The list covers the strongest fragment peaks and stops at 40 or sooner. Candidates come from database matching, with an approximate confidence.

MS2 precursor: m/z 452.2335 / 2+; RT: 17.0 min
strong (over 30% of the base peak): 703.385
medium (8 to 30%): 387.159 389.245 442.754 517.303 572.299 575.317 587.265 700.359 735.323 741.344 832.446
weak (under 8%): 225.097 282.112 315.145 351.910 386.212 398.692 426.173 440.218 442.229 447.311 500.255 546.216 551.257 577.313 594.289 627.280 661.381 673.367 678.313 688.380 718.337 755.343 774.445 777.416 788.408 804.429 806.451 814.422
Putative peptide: AEWQITR (prob. 90%)
Modifications: none
Formula: C40H62N12O12
Share of listed intensity explained: 43%
From protein: Letm1 RBD domain-containing protein (PDIGIT_LOCUS12103, A0A9W4UQ59)
Neutral mass: 902.452 Da
Residues whose order the peaks leave open: I5-R7
What each peak is: y3 at 389.245 | y4 at 517.303 | y5 at 703.385 | y6 at 832.446 | b3 at 387.159 | y6-H2O at 814.422

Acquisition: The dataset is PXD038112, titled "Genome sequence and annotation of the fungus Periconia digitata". Source organism: Periconia digitata. The sample: strain: Y3 (CNCM I-4278); material: mycelium. The proteins had been digested by trypsin. The instrument was timsTOF Pro.